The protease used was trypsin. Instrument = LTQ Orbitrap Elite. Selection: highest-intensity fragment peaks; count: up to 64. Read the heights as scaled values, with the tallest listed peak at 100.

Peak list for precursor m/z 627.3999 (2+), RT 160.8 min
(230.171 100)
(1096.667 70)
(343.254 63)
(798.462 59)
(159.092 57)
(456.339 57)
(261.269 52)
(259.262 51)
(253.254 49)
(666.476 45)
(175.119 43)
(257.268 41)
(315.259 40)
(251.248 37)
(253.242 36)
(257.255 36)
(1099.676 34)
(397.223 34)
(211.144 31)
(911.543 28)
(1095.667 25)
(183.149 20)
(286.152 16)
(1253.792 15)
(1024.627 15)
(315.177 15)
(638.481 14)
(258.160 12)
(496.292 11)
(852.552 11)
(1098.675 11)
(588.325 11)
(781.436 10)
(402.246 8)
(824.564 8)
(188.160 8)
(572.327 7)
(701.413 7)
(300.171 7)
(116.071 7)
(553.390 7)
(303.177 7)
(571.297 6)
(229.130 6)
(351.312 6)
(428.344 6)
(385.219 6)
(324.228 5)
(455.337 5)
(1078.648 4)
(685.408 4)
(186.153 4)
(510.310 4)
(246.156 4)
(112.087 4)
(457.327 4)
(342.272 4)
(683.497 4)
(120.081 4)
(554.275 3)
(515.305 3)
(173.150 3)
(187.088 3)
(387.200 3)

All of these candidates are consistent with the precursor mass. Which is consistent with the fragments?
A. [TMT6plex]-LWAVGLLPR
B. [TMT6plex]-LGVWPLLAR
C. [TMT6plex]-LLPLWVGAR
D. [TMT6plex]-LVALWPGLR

Answer: C ([TMT6plex]-LLPLWVGAR). How many b and y ions does each candidate match? 3 for A, 4 for B, 13 for C and 3 for D.

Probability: 0.99
Fragment ions: 230.171 [intact tag] | 343.254 [b1] | 798.462 [y7] | 159.092 [imm W] | 456.339 [b2] | 666.476 [b4] | 175.119 [y1] | 315.259 [a1] | 397.223 [PLW internal] | 911.543 [y8] | 286.152 [y3-17] | 1253.792 [p] | 638.481 [a4] | 496.292 [PLWV internal] | 852.552 [b5] | 588.325 [y5] | 781.436 [y7-17] | 402.246 [y4] | 824.564 [a5] | 701.413 [y6] | 553.390 [b3] | 303.177 [y3] | 571.297 [y5-17] | 229.130 [y2-17] | 428.344 [a2] | 385.219 [y4-17] | 324.228 [LPL internal] | 510.310 [LPLW internal] | 246.156 [y2] | 112.087 [imm R-17]